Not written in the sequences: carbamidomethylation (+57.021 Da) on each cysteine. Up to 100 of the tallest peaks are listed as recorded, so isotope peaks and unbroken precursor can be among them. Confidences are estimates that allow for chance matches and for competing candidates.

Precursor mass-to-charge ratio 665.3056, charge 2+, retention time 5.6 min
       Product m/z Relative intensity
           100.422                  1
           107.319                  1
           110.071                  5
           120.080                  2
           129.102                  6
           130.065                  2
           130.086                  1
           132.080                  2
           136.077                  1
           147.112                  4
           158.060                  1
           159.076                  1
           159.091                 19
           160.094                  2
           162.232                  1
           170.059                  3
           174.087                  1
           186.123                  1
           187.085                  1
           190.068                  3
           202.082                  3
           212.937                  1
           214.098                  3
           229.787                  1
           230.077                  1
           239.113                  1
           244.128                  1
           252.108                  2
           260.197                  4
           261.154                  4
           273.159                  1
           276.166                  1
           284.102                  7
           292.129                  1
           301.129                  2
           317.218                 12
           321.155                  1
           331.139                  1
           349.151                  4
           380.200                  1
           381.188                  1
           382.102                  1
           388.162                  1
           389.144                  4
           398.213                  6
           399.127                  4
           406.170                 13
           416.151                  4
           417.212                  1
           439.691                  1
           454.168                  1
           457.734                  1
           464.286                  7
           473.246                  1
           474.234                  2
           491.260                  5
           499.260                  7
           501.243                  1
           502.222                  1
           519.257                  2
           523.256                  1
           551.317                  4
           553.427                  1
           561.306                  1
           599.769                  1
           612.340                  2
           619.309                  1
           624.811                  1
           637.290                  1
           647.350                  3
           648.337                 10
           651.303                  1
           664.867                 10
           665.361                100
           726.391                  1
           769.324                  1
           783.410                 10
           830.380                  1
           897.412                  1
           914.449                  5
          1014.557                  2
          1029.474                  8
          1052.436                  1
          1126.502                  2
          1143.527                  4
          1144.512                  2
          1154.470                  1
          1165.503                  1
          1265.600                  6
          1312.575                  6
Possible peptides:
  WNDMGNITHNK: 0.99
Modified residues: none
Mass error: +2.6 ppm
Matched intensity: 32%
Bond coverage: 10 of 10
Neutral mass: 1328.597 Da
Identified fragments: imm(H) 110.07, y1-18 129.10, y1-17 130.09, y1 147.11, imm(W) 159.09, imm(W) iso1 160.09, int ND-28 202.08, int ND 230.08, int TH 239.11, y2-17 244.13, int HN 252.11, y2 261.15, b2-17 284.10, b2 301.13, y3-17 381.19, a3 388.16, y3 398.21, b3-17 399.13, b3 416.15, y8^2+ 457.73, y4 499.26, y5 612.34, y6 726.39, y7 783.41, y8-17 897.41, y8 914.45, y9 1029.47, b9-17 1052.44, y10-17 1126.50, y10 1143.53

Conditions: Peptides were generated by digestion with trypsin. The data come from Orbitrap Fusion Lumos.